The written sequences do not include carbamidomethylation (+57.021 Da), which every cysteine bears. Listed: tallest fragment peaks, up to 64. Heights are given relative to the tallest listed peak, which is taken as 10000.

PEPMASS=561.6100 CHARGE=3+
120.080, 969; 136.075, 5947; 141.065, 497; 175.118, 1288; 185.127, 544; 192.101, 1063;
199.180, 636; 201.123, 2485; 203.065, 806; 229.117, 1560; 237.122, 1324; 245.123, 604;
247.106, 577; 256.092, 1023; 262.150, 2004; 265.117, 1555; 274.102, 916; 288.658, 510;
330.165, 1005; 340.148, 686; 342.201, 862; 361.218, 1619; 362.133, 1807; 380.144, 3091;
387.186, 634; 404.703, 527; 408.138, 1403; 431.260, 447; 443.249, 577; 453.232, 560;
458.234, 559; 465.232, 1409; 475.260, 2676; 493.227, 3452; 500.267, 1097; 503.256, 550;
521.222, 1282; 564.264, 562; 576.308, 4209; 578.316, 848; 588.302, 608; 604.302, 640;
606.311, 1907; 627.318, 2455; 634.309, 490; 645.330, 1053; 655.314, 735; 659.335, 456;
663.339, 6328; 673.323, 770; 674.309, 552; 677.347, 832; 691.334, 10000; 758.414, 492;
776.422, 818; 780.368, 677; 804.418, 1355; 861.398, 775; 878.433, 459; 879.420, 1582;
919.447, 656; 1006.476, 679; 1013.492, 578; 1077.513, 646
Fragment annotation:
175.12 → y1
262.15 → y2
361.22 → y3
475.26 → y4
576.31 → y5
288.66 → y5(2+)
691.33 → y6
804.42 → y7
919.45 → y8
1006.48 → y9
1077.51 → y10
265.12 → b2
380.14 → b3
493.23 → b4
606.31 → b5
677.35 → b6
245.12 → y2-17
458.23 → y4-17
673.32 → y6-18
674.31 → y6-17
247.11 → b2-18
362.13 → b3-18
588.30 → b5-18
659.34 → b6-18
861.40 → b8-18
237.12 → a2
465.23 → a4
578.32 → a5
185.13 → internal IA
201.12 → internal DL-28
203.07 → internal SD
229.12 → internal DL
256.09 → internal ASD-18
274.10 → internal ASD
330.17 → internal TDL
342.20 → internal DLI
387.19 → internal IASD
443.25 → internal TDLI
136.08 → imm Y
Potential peptides:
  YTDLIASDIS[Formyl]TNVSR [80%]
  YTDLIASDIST[Formyl]NVSR [5%]
Protein: Uncharacterized protein (NVIE_016740, A0A060HS03); Location: 809-823; Species: Nitrososphaera viennensis; Neutral mass: 1681.808 Da

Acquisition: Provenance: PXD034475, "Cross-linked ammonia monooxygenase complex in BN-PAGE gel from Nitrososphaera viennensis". Species sampled: Nitrososphaera viennensis EN76. Sample conditions: strain: EN76; material: membrane protein complex (ammonia monooxygenase band); treatment: DSSO cross-linking; medium: freshwater medium with ammonium chloride and pyruvate, continuous culture; extract: DDM membrane extract, BN-PAGE band 7. The sample was digested using trypsin. MS2 spectra: HCD, acquired on Q Exactive HF.